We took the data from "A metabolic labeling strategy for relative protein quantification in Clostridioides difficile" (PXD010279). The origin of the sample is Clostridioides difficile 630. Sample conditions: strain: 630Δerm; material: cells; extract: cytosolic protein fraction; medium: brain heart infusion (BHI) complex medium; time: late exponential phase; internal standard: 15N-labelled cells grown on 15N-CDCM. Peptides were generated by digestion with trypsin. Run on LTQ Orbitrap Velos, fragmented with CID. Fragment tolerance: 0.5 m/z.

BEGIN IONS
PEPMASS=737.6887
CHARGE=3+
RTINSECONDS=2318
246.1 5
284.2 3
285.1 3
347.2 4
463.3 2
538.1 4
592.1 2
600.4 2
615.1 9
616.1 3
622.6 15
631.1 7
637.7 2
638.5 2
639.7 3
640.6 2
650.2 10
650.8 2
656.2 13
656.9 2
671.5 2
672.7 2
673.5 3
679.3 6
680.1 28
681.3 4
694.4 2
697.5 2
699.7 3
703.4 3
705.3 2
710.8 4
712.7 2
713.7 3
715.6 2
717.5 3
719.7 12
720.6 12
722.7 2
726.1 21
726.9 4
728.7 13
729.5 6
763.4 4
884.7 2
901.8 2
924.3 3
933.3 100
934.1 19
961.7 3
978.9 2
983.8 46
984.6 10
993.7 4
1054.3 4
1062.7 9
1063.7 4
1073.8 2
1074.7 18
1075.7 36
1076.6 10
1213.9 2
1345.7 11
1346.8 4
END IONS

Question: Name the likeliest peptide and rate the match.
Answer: NMTPQDTLQRPNTM(ox)YGVTK
Est. probability: 98%
Could also be: -

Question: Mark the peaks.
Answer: y(5)++ at 284.2; y(10)++ at 592.1; y(12)++ at 712.7; y(15)++ at 884.7; y(16)+++ at 622.6; y(17)++ at 983.8; b(2) at 246.1; y(17)-H2O+++ at 650.2; y(11)++ or y(17)+++ at 656.2; y(16)++ or b(16)++ at 933.3

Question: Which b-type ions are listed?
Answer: b2.